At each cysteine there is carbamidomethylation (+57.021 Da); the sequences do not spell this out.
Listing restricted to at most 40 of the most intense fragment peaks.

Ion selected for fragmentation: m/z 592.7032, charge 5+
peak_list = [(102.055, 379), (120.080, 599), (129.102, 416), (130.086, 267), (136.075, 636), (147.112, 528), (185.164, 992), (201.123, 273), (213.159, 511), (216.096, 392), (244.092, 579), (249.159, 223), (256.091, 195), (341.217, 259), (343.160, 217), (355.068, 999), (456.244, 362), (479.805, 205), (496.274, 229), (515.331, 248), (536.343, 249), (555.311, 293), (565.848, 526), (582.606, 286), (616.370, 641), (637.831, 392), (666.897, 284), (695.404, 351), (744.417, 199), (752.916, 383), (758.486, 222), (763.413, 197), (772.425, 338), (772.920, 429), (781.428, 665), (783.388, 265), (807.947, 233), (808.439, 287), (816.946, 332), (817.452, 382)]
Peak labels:
102.055: Imm-E
129.102: y(1)-H2O
130.086: y(1)-NH3
147.112: y(1)
185.164: a(2)
201.123: y(2)-NH3
213.159: b(2)
216.096: int(NT)
244.092: int(QD)
341.217: b(3)
343.160: int(VQD)
456.244: b(4)
479.805: y(9)++
555.311: b(5)
565.848: y(11)++
616.370: y(12)++
666.897: y(13)++
695.404: y(14)++
752.916: y(15)++
758.486: y(7)
772.425: y(16)-H2O++
772.920: y(16)-NH3++
781.428: y(16)++
807.947: y(17)-H2O++
808.439: y(17)-NH3++
816.946: y(17)++
817.452: y(17)++ isotope
Call: LVQDVANNTNEEAGDGTTTATVLARSIAK
Chance of being right: 0.99
Modifications: none; Formula: C122H207N37O48; Theoretical neutral mass: 2958.4894 Da; Intensity explained: 69%; Species: Homo sapiens

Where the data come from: Sample: Homo sapiens. Digestion was done with trypsin. The data were collected using HCD fragmentation.